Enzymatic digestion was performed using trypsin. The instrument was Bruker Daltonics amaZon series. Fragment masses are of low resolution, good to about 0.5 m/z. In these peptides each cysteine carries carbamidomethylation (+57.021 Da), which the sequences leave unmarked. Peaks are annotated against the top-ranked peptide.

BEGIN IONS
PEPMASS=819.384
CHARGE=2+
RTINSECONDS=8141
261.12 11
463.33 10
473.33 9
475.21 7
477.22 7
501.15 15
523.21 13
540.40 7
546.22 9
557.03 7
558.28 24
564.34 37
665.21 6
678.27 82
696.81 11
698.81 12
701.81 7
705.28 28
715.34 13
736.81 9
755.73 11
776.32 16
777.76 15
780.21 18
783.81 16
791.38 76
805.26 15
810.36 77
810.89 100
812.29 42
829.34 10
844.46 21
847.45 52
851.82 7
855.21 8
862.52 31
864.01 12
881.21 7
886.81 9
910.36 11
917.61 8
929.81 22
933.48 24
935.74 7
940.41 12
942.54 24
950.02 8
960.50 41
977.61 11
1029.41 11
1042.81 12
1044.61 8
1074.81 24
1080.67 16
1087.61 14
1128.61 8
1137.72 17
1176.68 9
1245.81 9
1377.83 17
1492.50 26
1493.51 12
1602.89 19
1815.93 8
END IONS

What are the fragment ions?
* 261.12 = y2
* 463.33 = y4
* 473.33 = a4
* 501.15 = b4
* 540.40 = b5-H2O
* 546.22 = y5-H2O
* 558.28 = b5
* 564.34 = y5
* 678.27 = y6
* 705.28 = b6
* 755.73 = y13^2+
* 776.32 = b7
* 783.81 = y14^2+
* 791.38 = y7
* 810.36 = parent-H2O^2+
* 829.34 = b8-H2O
* 844.46 = y8-H2O
* 847.45 = b8
* 862.52 = y8
* 933.48 = y9
* 942.54 = b9-H2O
* 960.50 = b9
* 1080.67 = y10
* 1137.72 = y11
* 1377.83 = b13

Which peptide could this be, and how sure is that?
AGWWGFAALNTSDNK (confidence 0.99)

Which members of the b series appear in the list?
b4, b5, b6, b7, b8, b9 and b13.